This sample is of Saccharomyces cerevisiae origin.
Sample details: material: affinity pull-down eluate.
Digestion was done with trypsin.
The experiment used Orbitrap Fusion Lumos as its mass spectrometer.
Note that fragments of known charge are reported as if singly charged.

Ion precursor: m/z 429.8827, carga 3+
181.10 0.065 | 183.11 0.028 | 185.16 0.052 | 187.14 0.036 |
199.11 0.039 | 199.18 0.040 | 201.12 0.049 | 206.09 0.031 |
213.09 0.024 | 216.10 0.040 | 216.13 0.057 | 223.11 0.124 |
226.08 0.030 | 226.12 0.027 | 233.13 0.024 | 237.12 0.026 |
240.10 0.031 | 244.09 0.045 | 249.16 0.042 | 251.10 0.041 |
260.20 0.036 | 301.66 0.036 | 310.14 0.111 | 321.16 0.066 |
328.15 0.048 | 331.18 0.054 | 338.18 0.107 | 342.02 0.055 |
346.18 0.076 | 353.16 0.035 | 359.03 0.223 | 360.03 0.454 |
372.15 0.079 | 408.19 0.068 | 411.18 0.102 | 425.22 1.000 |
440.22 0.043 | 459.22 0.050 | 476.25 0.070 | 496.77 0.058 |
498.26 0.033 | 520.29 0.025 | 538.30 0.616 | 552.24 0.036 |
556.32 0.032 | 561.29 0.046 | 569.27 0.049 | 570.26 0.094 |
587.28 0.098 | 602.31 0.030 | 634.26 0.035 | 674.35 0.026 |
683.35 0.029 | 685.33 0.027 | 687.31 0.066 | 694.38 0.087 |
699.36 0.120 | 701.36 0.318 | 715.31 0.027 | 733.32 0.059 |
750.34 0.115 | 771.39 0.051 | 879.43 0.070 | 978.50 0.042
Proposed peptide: SKNEQYLSYR
Conf.: 0.99
Other possibilities: none in contention
Chemical formula: C56H86N16O19
Calculated mass: 1286.6255 Da
Cleavages seen: 6 of 9
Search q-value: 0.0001
From protein: Protein MLP1 (MLP1, Q02455)
Position in protein: 220-229
Precursor neutral mass: 1286.626 Da
Annotated peaks: {"338.18": "y2", "425.22": "y3", "538.30": "y4", "701.36": "y5", "216.13": "b2", "459.22": "b4", "587.28": "b5", "750.34": "b6", "321.16": "y2-NH3", "408.19": "y3-NH3", "520.29": "y4-H2O", "683.35": "y5-H2O", "199.11": "b2-NH3", "569.27": "b5-H2O", "570.26": "b5-NH3", "733.32": "b6-NH3", "183.11": "int. LS-H2O", "201.12": "int. LS", "216.10": "int. NE-CO", "223.11": "int. SY-CO", "226.08": "int. NE-H2O", "244.09": "int. NE", "251.10": "int. SY", "372.15": "int. NEQ"}